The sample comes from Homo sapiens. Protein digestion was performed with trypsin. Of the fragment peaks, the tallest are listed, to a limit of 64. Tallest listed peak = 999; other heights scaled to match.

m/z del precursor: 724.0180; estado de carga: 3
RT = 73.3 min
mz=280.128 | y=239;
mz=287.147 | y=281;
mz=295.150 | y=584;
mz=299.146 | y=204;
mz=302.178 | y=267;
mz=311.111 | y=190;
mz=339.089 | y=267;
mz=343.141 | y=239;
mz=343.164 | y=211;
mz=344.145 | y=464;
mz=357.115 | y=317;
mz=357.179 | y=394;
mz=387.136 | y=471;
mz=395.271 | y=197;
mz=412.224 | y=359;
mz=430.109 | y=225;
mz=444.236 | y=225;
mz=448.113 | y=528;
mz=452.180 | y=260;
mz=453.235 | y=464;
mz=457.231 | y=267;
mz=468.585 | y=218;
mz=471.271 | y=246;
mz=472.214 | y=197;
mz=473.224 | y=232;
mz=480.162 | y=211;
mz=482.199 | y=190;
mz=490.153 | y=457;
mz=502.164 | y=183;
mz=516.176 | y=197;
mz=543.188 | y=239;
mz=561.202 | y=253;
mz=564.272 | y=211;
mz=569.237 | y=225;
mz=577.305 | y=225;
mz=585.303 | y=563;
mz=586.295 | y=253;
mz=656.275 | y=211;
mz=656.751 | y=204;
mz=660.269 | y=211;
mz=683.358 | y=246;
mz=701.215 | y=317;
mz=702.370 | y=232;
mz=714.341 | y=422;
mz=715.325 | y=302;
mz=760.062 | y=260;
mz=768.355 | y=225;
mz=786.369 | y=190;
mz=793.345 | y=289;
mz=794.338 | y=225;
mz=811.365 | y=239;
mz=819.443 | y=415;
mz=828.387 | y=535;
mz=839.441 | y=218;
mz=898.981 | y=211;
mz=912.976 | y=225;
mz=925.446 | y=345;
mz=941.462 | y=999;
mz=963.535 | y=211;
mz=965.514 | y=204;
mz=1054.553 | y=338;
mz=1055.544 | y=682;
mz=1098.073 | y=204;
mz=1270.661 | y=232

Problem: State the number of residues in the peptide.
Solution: Peptide length = 18 residues.

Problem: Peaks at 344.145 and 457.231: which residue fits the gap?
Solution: The step is 113.086; leucine or isoleucine (L/I) has residue mass 113.084 and matches it.

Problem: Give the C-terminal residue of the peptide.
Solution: Arginine (R)

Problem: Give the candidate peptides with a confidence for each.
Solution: DVELLGDC(+57.02)DVIINELC(+57.02)HR
P(correct): 99%
Competing matches: none

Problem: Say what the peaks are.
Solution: y2-NH3 295.150, b3 344.145, internal INE 357.179, internal GDC(+57.02)D 448.113, b4 457.231, y3 472.214, y9++ 577.305, y4 585.303, y5 714.341, y6-NH3 811.365, y6 828.387, y7 941.462, y8 1054.553

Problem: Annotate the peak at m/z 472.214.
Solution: The annotation at m/z 472.214 is y3, which stands for the last 3 residues (CHR), charge 1+.